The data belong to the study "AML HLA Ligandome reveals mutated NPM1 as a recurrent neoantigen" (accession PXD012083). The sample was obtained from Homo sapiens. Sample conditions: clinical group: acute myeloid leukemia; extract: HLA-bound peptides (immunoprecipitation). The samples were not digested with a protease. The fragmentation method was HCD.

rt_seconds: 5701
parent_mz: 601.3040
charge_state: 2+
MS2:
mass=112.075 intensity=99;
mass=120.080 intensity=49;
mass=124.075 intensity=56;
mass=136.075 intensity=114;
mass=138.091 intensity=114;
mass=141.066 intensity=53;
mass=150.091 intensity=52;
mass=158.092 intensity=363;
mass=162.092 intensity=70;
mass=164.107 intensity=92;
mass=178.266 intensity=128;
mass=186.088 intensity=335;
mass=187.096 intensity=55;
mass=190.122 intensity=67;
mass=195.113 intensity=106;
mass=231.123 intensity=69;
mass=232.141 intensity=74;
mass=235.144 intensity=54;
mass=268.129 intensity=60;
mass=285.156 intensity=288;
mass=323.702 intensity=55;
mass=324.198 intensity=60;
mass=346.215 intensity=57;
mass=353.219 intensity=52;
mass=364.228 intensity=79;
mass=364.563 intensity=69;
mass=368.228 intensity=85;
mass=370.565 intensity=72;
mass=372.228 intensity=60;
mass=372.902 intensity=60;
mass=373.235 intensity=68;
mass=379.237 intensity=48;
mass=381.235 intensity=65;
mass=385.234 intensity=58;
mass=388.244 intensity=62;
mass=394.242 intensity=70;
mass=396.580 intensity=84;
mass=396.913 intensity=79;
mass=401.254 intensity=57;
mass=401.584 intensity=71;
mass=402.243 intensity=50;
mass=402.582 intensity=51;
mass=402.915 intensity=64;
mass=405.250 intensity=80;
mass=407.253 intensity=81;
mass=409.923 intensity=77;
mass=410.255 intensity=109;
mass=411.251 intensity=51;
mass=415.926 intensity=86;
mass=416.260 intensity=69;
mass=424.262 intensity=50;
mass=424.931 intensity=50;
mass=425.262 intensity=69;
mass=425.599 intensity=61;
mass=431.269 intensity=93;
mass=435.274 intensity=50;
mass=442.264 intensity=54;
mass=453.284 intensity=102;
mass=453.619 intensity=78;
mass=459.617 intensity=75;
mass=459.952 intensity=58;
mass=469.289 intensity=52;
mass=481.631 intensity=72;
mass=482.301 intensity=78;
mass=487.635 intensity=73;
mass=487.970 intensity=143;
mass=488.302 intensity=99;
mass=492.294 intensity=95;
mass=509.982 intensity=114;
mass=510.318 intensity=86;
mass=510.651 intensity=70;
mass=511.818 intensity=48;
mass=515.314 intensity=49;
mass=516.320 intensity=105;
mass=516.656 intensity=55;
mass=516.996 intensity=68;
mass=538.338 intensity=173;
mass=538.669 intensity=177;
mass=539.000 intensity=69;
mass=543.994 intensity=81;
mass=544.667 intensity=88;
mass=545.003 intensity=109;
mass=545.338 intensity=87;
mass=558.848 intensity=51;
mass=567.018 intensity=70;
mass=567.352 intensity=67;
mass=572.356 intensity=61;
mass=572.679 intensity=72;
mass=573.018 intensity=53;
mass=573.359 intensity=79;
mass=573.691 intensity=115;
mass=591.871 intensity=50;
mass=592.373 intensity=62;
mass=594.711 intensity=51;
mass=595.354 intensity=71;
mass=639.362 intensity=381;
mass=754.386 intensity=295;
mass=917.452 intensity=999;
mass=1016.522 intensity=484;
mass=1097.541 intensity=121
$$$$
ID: NAVYDFFIGR
Match probability: 0.99
Other contenders: none in contention
Modified residues: none
Calculated mass: 1200.5928 Da
Error: +0.6 ppm
Bond coverage: 6 of 9
Protein match: Delta(14)-sterol reductase LBR (LBR, Q14739)
Protein's organism: Homo sapiens
Stretches of unproven order: N1-A2, F7-I8, G9-R10
Peak labels: y2 (232.141), y4 (492.294), y5 (639.362), y6 (754.386), y7 (917.452), y8 (1016.522), b2 (186.088), b3 (285.156), b3-NH3 (268.129), a2 (158.092), imm(F) (120.080), imm(Y) (136.075)